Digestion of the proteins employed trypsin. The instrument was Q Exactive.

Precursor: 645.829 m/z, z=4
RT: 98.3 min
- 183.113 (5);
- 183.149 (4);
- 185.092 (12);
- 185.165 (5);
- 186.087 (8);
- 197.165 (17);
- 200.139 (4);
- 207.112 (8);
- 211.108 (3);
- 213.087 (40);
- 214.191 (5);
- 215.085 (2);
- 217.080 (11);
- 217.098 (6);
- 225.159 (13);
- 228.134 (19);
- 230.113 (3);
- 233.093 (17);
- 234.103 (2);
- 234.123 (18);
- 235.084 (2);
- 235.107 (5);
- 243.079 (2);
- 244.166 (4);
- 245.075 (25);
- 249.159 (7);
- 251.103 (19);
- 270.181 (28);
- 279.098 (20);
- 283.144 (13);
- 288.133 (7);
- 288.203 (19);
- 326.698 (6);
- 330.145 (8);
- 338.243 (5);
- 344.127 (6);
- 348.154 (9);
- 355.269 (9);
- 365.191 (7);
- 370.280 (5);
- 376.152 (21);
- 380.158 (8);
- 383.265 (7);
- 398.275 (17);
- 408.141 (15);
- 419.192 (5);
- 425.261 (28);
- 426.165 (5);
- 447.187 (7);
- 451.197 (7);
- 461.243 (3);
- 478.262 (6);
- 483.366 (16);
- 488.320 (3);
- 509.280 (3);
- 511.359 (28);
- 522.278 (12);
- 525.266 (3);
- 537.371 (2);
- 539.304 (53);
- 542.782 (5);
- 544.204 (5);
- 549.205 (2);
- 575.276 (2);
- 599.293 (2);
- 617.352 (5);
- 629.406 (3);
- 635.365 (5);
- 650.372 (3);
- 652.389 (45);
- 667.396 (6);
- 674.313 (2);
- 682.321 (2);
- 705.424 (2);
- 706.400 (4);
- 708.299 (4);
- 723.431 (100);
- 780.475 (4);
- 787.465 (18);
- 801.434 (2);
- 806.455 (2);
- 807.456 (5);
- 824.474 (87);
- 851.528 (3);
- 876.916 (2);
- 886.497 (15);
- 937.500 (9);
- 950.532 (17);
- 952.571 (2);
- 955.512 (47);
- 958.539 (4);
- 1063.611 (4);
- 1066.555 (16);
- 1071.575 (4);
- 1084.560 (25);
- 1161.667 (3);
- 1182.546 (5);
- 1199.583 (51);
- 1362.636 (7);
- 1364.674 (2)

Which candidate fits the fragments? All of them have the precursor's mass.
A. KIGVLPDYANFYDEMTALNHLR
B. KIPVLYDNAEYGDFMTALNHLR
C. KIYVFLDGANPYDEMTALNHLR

A, namely KIGVLPDYANFYDEMTALNHLR. Count of matched b and y ions: 16 for A, 9 for B and 13 for C.

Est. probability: 0.99
Marked peaks: 185.092: int PD-CO, 186.087: int AN, 200.139: int LN-CO, 207.112: int YA-CO, 213.087: int PD, 214.191: a2, 215.085: int MT-H2O, 217.080: int DE-CO, 225.159: b2-NH3, 228.134: int LN, 233.093: int MT, 235.107: int YA, 245.075: int DE, 251.103: int DY-CO, 270.181: int IGV, 279.098: int DY, 288.203: y2, 326.698: y5^2, 365.191: int LNH, 370.280: a4, 376.152: int PDY, 383.265: int IGVL, 398.275: b4, 408.141: int YDE, 425.261: y3, 426.165: int FYD, 447.187: int PDYA, 478.262: y8^2, 483.366: a5, 511.359: b5, 522.278: y4-NH3, 539.304: y4, 542.782: y9^2, 635.365: y5-NH3, 652.389: y5, 705.424: b7-H2O, 708.299: int PDYANF, 806.455: y7-H2O, 824.474: y7, 886.497: b8, 937.500: y8-H2O, 955.512: y8, 1066.555: y9-H2O, 1071.575: b10, 1084.560: y9, 1182.546: y10-NH3, 1199.583: y10, 1362.636: y11